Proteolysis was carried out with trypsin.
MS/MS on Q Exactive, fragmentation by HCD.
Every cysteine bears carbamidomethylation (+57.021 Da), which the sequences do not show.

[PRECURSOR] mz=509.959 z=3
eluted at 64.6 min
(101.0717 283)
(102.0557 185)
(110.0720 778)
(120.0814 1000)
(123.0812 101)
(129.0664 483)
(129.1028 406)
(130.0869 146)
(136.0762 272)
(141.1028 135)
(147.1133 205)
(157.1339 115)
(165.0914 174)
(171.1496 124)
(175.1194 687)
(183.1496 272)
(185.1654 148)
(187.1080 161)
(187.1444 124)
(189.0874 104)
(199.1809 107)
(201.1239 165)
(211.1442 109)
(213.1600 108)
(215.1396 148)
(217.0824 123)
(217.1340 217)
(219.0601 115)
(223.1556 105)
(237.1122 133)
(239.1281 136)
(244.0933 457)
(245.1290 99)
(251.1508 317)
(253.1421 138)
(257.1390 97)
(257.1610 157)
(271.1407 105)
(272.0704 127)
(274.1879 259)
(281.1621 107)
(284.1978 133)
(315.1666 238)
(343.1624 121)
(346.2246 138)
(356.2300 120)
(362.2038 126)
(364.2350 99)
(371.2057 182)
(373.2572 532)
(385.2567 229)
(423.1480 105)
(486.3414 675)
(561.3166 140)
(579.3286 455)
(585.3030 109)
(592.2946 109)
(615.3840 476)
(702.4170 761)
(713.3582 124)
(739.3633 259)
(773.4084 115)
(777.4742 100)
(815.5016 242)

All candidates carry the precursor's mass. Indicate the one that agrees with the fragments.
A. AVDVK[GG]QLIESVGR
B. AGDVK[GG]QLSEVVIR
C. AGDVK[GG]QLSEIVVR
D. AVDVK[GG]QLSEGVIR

C (AGDVK[GG]QLSEIVVR). Matched b and y ion counts: 1 for A, 10 for B, 12 for C and 1 for D.

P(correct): 0.90
Interpreted peaks: 702.42: y6+, 175.12: y1+, 486.34: y4+, 373.26: y3+, 129.07: b2+, 615.38: y5+, 244.09: b3+, 101.07: a2+, 274.19: y2+, 815.50: y7+, 315.17: a4+, 102.06: imm E, 257.16: y2-NH3+, 713.36: b6+, 343.16: b4+, 356.23: y3-NH3+, 585.30: b5+